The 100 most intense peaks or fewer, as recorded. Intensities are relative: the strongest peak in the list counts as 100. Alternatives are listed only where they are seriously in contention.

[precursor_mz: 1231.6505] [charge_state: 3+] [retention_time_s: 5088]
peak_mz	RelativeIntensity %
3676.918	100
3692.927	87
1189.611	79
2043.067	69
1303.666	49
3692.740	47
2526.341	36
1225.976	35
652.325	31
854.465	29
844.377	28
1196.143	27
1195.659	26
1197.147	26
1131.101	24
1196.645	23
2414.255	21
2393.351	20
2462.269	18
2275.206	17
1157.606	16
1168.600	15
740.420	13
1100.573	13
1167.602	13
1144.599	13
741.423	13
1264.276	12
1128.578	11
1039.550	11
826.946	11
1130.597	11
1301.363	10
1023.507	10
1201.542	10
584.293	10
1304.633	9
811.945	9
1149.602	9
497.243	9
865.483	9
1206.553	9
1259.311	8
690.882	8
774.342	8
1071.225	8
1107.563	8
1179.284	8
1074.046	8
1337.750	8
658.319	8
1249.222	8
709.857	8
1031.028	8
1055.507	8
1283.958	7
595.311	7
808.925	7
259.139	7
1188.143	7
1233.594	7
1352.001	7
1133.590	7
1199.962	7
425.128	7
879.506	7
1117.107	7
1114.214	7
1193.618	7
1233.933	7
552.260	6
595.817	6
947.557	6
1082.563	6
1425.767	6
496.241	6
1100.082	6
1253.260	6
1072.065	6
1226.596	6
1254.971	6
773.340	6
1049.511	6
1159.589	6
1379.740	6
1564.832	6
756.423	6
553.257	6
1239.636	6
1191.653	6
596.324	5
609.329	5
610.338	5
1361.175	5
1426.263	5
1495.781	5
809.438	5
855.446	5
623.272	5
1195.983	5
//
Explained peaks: no assignments
Top hit: none found

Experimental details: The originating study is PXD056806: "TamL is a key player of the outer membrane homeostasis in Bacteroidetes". Species of origin: Flavobacterium johnsoniae. Sample details: medium: CYE medium. The protein sample was treated with trypsin for digestion. MS instrument: timsTOF Pro.